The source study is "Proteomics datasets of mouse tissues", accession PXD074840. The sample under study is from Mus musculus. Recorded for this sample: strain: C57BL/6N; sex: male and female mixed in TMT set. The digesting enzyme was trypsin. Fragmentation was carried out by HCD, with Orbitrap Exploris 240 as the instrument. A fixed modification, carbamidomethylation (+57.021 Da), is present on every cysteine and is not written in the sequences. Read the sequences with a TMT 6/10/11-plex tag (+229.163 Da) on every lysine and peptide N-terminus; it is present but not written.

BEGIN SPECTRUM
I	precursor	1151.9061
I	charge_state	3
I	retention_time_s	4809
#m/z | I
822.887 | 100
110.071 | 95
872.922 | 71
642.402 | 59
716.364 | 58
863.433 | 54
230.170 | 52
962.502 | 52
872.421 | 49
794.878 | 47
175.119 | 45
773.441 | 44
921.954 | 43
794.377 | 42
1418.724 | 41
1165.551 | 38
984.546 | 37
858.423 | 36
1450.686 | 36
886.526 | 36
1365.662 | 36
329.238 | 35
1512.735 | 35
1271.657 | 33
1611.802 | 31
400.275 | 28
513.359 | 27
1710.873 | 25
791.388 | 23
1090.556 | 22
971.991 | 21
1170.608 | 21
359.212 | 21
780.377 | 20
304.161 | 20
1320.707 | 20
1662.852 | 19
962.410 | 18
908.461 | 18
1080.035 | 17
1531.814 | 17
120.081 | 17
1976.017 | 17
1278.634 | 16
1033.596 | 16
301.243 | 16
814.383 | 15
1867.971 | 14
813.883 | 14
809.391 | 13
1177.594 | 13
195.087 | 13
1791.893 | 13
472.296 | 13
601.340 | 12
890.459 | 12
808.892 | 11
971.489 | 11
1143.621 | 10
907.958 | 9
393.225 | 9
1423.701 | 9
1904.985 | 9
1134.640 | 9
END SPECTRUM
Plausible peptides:
  EIEDFVQSSGEHGVVVFSLGSMVGSITEER (confidence 0.99)
Modifications: only the fixed ones
Formula: C147[13C]4H238N37[15N]O52S
Calculated mass: 3452.6973 Da
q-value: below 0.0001
Protein: UDP-glucuronosyltransferase (Ugt2b34, Q8K154)
Precursor neutral mass: 3452.696 Da
Stretches of unproven order: S9-E11, G20-M22, G24-E28
Interpreted peaks: b13++ (822.89), imm(H) (110.07), b14++ 13C (872.92), b4 (716.36), b5 (863.43), intact tag (230.17), b6 (962.50), b14++ (872.42), b12++ 13C (794.88), y1 (175.12), b15++ (921.95), b12++ (794.38), y11 (1165.55), b11 (1450.69), y13 (1365.66), y14 (1512.74), y15 (1611.80), y16 (1710.87), y7 (791.39), b7 (1090.56), b16++ 13C (971.99), b1 (359.21), y2 (304.16), b18-NH3++ (1080.04), imm(F) (120.08), y12 (1278.63), b13-H2O++ 13C (814.38), b13-H2O++ (813.88), b8 (1177.59), int. HG (195.09), b2 (472.30), b3 (601.34), y8 (890.46), b16++ (971.49), int. HGVV (393.23)